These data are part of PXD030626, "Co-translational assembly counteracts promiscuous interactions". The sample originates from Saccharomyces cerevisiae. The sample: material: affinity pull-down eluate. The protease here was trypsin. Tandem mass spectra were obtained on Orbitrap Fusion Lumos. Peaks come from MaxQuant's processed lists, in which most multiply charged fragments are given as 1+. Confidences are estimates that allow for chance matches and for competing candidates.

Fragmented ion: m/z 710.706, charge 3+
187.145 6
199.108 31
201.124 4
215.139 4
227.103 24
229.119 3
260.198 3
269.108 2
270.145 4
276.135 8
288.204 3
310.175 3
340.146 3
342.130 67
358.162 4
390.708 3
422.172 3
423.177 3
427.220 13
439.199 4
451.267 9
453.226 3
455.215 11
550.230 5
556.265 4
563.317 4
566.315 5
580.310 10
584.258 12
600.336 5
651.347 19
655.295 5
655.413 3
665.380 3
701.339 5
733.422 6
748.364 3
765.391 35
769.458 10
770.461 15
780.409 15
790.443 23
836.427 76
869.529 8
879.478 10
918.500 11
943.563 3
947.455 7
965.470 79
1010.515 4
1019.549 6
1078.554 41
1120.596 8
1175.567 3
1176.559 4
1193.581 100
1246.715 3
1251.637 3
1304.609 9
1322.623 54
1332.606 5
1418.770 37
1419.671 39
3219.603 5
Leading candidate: HMALLVDVMTTQGGLTSVTR
Probability: 90%
Modifications: none
Backbone bonds with an ion: 13 of 19
Protein: DNA-directed RNA polymerase II subunit RPB1 (RPO21, P04050)
Residues: 1367-1386
Neutral mass: 2129.096 Da
Residues whose order the peaks leave open: H1-M2, G14-L15, T16-R20
Fragment ions:
- 790.443: y8
- 780.409: b7
- 918.500: y9
- 879.478: b8
- 1120.596: y11
- 733.422: y7
- 1019.549: y10
- 566.315: b5
- 563.317: y5
- 1010.515: b9
- 665.380: b6
- 453.226: b4
- 390.708: b7^2
- 340.146: b3
- 1251.637: y12
- 269.108: b2